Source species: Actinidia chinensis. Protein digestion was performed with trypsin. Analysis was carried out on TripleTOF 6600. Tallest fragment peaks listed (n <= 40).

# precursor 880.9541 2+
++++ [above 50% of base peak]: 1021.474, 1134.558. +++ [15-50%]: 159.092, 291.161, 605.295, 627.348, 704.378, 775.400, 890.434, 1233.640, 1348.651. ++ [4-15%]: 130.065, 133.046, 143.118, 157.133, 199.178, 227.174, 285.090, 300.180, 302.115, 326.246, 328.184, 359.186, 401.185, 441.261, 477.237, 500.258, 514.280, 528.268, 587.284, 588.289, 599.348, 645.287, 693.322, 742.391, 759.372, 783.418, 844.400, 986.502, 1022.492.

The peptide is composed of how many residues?
Residues: 15.

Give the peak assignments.
291.161 → y3 +SGK
477.237 → y4 +W
605.295 → y5 +Q
704.378 → y6 +V
775.400 → y7 +A
890.434 → y8 +D
1021.474 → y9 +M
1134.558 → y10 +L
1233.640 → y11 +V
1348.651 → y12 +D
227.174 → b2 +IL
627.348 → b5 +WDV
986.502 → b8 +LMD
587.284 → y5-H2O
588.289 → y5-NH3
759.372 → y13-NH3^2+
199.178 → a2
599.348 → a5
302.115 → int(WD)
328.184 → int(DVL)
159.092 → W immonium

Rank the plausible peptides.
ILWDVLMDAVQWSGK
Reliability: almost certain, 99%

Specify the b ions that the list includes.
b2, b5 and b8.

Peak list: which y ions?
y3, y4, y5, y6, y7, y8, y9, y10, y11 and y12.

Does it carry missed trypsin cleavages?
No missed sites.

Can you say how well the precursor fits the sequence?
We calculate m/z 880.9556, so the error is -1.7 ppm.